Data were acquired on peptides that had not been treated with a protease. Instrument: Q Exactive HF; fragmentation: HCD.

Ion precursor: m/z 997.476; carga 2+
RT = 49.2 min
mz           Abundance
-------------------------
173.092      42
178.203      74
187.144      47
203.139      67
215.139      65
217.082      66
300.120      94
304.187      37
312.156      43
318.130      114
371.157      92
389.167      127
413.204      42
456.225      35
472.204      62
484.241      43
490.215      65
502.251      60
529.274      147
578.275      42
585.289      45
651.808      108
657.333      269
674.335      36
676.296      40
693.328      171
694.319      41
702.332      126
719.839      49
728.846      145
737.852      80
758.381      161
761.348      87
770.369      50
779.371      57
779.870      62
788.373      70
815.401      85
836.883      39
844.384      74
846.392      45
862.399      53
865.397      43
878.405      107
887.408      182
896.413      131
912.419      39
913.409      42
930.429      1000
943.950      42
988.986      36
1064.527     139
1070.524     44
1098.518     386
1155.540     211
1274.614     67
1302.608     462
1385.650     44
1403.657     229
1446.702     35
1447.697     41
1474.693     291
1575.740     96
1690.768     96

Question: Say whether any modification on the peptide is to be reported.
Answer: None.

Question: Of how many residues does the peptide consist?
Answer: Residue count: 20.

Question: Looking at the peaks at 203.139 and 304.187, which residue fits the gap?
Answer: Gap 101.048: threonine (T), residue mass 101.048.

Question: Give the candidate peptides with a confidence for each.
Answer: RDSGLQTGDPAGFTATDTLA [secure, 99%]

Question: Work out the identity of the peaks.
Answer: 173.092 (TA internal) | 187.144 (TL-CO internal) | 203.139 (y2) | 215.139 (TL internal) | 217.082 (TD internal) | 300.120 (TDT-H2O internal) | 304.187 (y3) | 318.130 (TDT internal) | 371.157 (TGDP internal) | 389.167 (TATD internal) | 502.251 (y5-H2O) | 529.274 (b5) | 578.275 (b12++) | 651.808 (b13++) | 657.333 (b6) | 674.335 (y7-H2O) | 693.328 (b14-H2O++) | 702.332 (b14++) | 728.846 (b15-H2O++) | 737.852 (b15++) | 758.381 (b7) | 779.371 (b16-H2O++) | 779.870 (b16-H2O++ iso1) | 788.373 (b16++) | 815.401 (b8) | 836.883 (b17-H2O++) | 887.408 (b18-H2O++) | 896.413 (b18++) | 912.419 (b9-H2O) | 913.409 (b9-NH3) | 930.429 (b9) | 943.950 (b19-H2O++) | 1064.527 (y11) | 1070.524 (a11) | 1098.518 (b11) | 1155.540 (b12) | 1274.614 (a13) | 1302.608 (b13) | 1385.650 (b14-H2O) | 1403.657 (b14) | 1446.702 (a15) | 1447.697 (a15 iso1) | 1474.693 (b15) | 1575.740 (b16) | 1690.768 (b17)

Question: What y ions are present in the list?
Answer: y2, y3 and y11.

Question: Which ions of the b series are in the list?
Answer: b5, b6, b7, b8, b9, b11, b12, b13, b14, b15, b16, b17 and b18.

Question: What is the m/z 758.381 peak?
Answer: m/z 758.381, ion b7, the first 7 residues (RDSGLQT), charge 1+.